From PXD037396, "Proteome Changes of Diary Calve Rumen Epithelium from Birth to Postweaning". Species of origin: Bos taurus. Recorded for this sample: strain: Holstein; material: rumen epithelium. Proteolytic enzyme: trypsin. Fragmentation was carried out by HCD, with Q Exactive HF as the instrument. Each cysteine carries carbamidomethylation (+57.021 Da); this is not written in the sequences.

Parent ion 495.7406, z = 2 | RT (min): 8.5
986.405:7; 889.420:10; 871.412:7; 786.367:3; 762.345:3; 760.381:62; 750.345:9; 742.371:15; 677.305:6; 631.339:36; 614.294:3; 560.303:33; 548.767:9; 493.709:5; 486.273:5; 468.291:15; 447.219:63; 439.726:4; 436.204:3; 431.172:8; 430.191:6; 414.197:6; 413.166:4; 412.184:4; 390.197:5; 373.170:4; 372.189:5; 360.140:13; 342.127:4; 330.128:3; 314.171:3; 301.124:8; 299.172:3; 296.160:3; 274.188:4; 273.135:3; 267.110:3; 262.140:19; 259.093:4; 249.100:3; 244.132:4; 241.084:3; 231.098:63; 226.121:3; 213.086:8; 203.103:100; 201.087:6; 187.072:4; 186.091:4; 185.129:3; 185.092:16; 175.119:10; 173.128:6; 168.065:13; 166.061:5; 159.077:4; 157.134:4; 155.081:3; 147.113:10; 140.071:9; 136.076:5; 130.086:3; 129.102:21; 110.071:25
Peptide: TEEAIGQDK, probability 0.99
PTMs: none | Formula: C40H67N11O18 | Calculated mass: 989.4666 Da | Precursor mass error: +0.1 ppm | Backbone bonds with an ion: 8 of 8 | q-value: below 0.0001 | Source protein: Medium-chain acyl-CoA ligase ACSF2, mitochondrial (ACSF2, Q17QJ1) | Organism: Bos taurus | Neutral mass: 989.467 Da
Explained peaks: a_2 = 203.103, b_2 = 231.098, y_4 = 447.219, y_7 = 760.381, y_6 = 631.339, y_5 = 560.303, y_1-H2O = 129.102, y_2 = 262.140, y_7-H2O = 742.371, b_3 = 360.140, y_1 = 147.113, y_8 = 889.420, b_2-H2O = 213.086, b_4 = 431.172, y_8-H2O = 871.412, y_4-NH3 = 430.191, internal-IGQD = 414.197, internal-EA = 201.087, y_3 = 390.197, y_3-H2O = 372.189, internal-AI-CO = 157.134, y_3-NH3 = 373.170, internal-EE = 259.093, y_2-H2O = 244.132, b_4-H2O = 413.166, b_3-H2O = 342.127, internal-AI = 185.129, y_1-NH3 = 130.086, internal-EAI-H2O = 296.160, internal-EEA = 330.128, internal-IGQ = 299.172, internal-EAI = 314.171